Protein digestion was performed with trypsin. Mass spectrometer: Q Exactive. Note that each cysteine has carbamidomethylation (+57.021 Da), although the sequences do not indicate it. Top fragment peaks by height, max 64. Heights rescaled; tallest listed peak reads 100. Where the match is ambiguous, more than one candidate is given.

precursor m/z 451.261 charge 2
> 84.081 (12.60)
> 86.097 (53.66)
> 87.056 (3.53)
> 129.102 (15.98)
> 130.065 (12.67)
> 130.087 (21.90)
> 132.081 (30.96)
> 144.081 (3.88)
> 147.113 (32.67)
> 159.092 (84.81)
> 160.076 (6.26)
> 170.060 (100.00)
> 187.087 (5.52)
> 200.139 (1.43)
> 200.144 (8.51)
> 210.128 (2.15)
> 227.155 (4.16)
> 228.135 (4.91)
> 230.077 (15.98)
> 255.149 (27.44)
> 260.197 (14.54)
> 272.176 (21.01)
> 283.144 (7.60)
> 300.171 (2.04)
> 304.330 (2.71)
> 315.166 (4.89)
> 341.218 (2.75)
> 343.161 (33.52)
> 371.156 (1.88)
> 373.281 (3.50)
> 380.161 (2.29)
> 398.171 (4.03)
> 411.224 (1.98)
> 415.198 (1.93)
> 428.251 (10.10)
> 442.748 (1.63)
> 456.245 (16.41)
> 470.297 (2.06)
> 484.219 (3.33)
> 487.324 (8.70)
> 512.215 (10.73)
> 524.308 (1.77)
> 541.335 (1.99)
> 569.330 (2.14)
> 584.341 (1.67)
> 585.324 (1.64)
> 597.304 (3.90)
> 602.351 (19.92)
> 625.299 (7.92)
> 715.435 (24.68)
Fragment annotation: 147.113 = y1, 260.197 = y2, 373.281 = y3, 487.324 = y4, 602.351 = y5, 715.435 = y6, 300.171 = b2, 415.198 = b3, 129.102 = y1-H2O, 130.087 = y1-NH3, 470.297 = y4-NH3, 584.341 = y5-H2O, 585.324 = y5-NH3, 512.215 = b4-NH3, 625.299 = b5-NH3, 272.176 = a2, 442.748 = parent-NH3++, 200.139 = NL-CO internal, 228.135 = NL internal, 230.077 = DN internal, 341.218 = NLL internal, 343.161 = LDN internal, 456.245 = LDNL internal, 84.081 = imm(K-NH3), 86.097 = imm(L/I), 87.056 = imm(N), 159.092 = imm(W)
Possible sequences:
1) WLDNLLK (prob. 99%)
Modifications: none
Explained intensity: 63%
Bond coverage: 6 of 6
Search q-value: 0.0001
Measured neutral mass: 900.507 Da
Order taken from the database: none